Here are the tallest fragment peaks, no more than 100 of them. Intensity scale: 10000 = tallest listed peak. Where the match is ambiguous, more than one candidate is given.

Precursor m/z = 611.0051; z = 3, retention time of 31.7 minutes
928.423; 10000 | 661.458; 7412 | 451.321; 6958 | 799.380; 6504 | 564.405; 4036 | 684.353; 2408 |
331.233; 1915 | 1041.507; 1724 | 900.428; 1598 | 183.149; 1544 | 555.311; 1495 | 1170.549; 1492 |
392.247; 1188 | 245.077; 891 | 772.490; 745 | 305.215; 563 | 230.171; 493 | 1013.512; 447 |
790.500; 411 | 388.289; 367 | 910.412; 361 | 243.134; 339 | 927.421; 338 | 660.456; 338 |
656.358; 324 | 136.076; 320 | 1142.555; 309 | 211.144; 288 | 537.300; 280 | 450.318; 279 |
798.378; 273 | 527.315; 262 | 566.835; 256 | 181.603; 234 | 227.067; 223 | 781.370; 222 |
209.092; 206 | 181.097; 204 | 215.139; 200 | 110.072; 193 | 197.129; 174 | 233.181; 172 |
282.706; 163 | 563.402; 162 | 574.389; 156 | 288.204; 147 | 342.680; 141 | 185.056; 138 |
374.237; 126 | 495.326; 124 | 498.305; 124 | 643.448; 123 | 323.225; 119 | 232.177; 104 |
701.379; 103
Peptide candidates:
- (+304.21)-SYEDELEPLK(+304.21) - 99%
Mods: a TMTpro tag on the N-terminus and a TMTpro tag on K10
Precursor mass error: +1.5 ppm
Explained intensity: 92%
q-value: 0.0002
Protein match: DNA repair protein RAD50 (Rad50, P70388)
Species: Mus musculus
Ions assigned:
* 136.076 = imm Y
* 183.149 = PL-28 internal
* 211.144 = PL internal
* 215.139 = EL-28 internal
* 227.067 = ED-18 internal
* 243.134 = EL internal
* 245.077 = ED internal
* 282.706 = y2^2
* 305.215 = cleaved tag
* 331.233 = y3^2
* 392.247 = b1
* 451.321 = y1
* 527.315 = a2
* 537.300 = b2-18
* 555.311 = b2
* 564.405 = y2
* 643.448 = y3-18
* 656.358 = a3
* 661.458 = y3
* 684.353 = b3
* 772.490 = y4-18
* 781.370 = b4-18
* 790.500 = y4
* 799.380 = b4
* 900.428 = a5
* 910.412 = b5-18
* 928.423 = b5
* 1013.512 = a6
* 1041.507 = b6
* 1142.555 = a7
* 1170.549 = b7

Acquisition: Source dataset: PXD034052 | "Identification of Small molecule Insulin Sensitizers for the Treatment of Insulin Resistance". The analysed material came from Mus musculus. Recorded for this sample: multiplex: pooled TMTpro-16plex channels of mixed experimental conditions. Protease used: trypsin. The mass spectrometer used was Orbitrap Eclipse, with HCD as the fragmentation method.